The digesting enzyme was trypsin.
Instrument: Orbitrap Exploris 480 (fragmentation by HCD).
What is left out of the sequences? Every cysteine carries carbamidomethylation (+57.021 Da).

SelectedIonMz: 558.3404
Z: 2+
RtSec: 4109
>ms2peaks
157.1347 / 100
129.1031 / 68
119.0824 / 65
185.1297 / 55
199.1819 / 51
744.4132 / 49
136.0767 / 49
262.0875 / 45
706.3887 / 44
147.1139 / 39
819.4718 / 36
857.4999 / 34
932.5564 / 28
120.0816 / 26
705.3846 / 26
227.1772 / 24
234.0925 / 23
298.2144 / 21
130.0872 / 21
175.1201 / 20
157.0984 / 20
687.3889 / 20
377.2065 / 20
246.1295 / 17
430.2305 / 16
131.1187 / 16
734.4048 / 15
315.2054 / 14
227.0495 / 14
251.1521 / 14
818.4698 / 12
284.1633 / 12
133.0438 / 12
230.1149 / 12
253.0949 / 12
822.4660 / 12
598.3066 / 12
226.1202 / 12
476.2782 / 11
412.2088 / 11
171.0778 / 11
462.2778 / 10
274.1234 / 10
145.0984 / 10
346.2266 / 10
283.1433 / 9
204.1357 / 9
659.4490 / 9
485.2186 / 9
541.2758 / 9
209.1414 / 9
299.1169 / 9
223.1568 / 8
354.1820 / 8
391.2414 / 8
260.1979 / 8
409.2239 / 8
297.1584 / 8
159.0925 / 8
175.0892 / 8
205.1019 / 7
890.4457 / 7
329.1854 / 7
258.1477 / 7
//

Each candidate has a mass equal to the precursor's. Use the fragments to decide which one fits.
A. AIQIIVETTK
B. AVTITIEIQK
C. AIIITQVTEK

C

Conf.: 99%
Marked peaks: y1-H2O at 129.1031; y1-NH3 at 130.0872; y1 at 147.1139; a2 at 157.1347; b2 at 185.1297; y2-H2O at 258.1477; b3 at 298.2144; int. TQV at 329.1854; y3 at 377.2065; int. TQVT at 430.2305; y4 at 476.2782; y6 at 705.3846; y7 at 818.4698